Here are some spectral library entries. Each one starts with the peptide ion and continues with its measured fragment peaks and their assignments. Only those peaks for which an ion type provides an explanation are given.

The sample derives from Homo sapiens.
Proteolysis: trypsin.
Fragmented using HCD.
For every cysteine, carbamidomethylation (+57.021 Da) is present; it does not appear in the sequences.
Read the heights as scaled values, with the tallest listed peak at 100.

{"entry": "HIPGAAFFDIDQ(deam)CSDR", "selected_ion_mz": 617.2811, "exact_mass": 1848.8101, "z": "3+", "peak_list": [[110.072, 6, "imm(H)"], [120.082, 100, "imm(F)"], [155.082, 5, "internal-PG"], [175.120, 19, "y1"], [201.124, 15, "internal-DI-CO"], [223.157, 20, "a2"], [226.119, 9, "internal-PGA"], [229.120, 7, "internal-DI"], [251.152, 27, "b2"], [263.105, 11, "internal-FD"], [297.157, 12, "internal-PGAA"], [377.181, 7, "y3"], [410.173, 4, "internal-FFD"], [444.226, 9, "internal-PGAAF"], [547.302, 27, "b6"], [649.230, 9, "y5-NH3"], [666.254, 20, "y5"], [666.377, 5, "a7"], [694.370, 20, "b7"], [781.282, 35, "y6"], [894.366, 10, "y7"], [956.467, 9, "b9"], [1009.395, 14, "y8"], [1156.458, 5, "y9"]]}
Estimated confidence: confident

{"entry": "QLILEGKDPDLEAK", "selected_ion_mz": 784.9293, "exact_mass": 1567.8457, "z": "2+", "peak_list": [[101.071, 6, "a1"], [102.055, 5, "imm(E)"], [129.102, 31, "y1-H2O"], [130.087, 12, "y1-NH3"], [147.113, 19, "y1"], [201.123, 9, "y2-NH3"], [214.155, 39, "a2"], [215.139, 10, "internal-LE-CO"], [218.150, 27, "y2"], [242.150, 52, "b2"], [243.134, 11, "internal-LE"], [338.208, 10, "b3-NH3"], [355.234, 37, "b3"], [460.277, 14, "y4"], [468.317, 11, "b4"], [607.817, 13, "y11++"], [664.361, 17, "y12++"], [672.355, 52, "y6"], [775.929, 38, "prec-H2O++"], [776.421, 100, "prec-NH3++"], [787.382, 13, "y7"], [880.478, 10, "b8-NH3"], [897.502, 12, "b8"], [972.502, 33, "y9"], [1101.542, 22, "y10"], [1214.629, 31, "y11"], [1327.711, 16, "y12"]]}
Estimated confidence: confident